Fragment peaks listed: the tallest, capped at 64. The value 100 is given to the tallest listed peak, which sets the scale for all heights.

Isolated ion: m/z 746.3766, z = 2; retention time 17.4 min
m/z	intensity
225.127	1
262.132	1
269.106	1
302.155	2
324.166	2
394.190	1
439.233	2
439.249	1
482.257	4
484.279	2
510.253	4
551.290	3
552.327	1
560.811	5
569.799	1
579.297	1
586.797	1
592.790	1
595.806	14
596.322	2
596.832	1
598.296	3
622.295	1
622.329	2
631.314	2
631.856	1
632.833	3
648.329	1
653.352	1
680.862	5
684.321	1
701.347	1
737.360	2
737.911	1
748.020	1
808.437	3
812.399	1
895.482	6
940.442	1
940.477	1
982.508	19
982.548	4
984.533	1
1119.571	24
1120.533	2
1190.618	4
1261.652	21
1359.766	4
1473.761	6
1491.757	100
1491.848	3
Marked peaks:
- y3, 439.233
- y4, 552.327
- y6, 808.437
- y7, 895.482
- y8, 982.508
- y9, 1119.571
- y10, 1190.618
- y10(2+), 595.806
- y11, 1261.652
- y11(2+), 631.314
- y12(2+), 680.862
- b3, 302.155
- b5, 510.253
- b7, 684.321
- b9, 940.442
- y9-H2O(2+), 551.290
- y10-H2O(2+), 586.797
- y11-H2O(2+), 622.329
- a5, 482.257
- prec-H2O(2+), 737.360
- prec, 1491.757
Proposed sequence: MVAAHSSQQIYTR - 0.99
Elemental formula: C63H102N20O20S; Monoisotopic mass: 1490.7300 Da; Share of listed intensity explained: 80%; Bond coverage: 9 of 12; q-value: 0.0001; Order not shown by the fragments: Y11-R13

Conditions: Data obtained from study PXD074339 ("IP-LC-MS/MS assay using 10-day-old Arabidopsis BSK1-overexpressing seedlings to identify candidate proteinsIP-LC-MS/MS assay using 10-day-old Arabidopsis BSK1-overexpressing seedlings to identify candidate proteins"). The sample material stems from Arabidopsis thaliana. The protein sample was treated with trypsin for digestion. These are CID spectra acquired on timsTOF Pro.